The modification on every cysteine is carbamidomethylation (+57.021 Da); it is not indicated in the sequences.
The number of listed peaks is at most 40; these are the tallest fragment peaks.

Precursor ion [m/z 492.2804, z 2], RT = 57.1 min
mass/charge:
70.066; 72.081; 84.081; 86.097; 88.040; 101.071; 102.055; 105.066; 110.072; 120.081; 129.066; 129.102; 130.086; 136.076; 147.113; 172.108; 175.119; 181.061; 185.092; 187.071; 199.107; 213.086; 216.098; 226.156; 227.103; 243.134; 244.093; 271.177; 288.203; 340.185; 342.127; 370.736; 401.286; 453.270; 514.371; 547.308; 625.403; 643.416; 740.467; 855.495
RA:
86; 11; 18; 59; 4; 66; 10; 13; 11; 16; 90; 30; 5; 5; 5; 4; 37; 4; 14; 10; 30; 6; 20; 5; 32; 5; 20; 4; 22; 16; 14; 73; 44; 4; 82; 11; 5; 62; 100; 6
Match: GADPEILLR, probability 99%
Precursor mass error: +1.5 ppm
Matched intensity: 87%
Cleavages seen: 7 of 8
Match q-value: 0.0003
Order not fixed by the main ion series: G1-A2
Interpreted peaks:
175.12,y1
288.20,y2
401.29,y3
514.37,y4
643.42,y5
740.47,y6
370.74,y6 2+
855.50,y7
129.07,b2
244.09,b3
271.18,y2-NH3
625.40,y5-H2O
101.07,a2
216.10,a3
185.09,internal-DP-CO
187.07,internal-AD
199.11,internal-PE-CO
213.09,internal-DP
227.10,internal-PE
243.13,internal-EI
340.19,internal-PEI
342.13,internal-DPE
453.27,internal-PEIL
70.07,P immonium
86.10,L/I immonium
88.04,D immonium
102.06,E immonium

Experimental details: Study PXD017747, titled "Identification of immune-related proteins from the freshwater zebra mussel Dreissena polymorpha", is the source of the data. Source organism: Dreissena polymorpha. Digestion enzyme: trypsin. Data acquired on Q Exactive HF.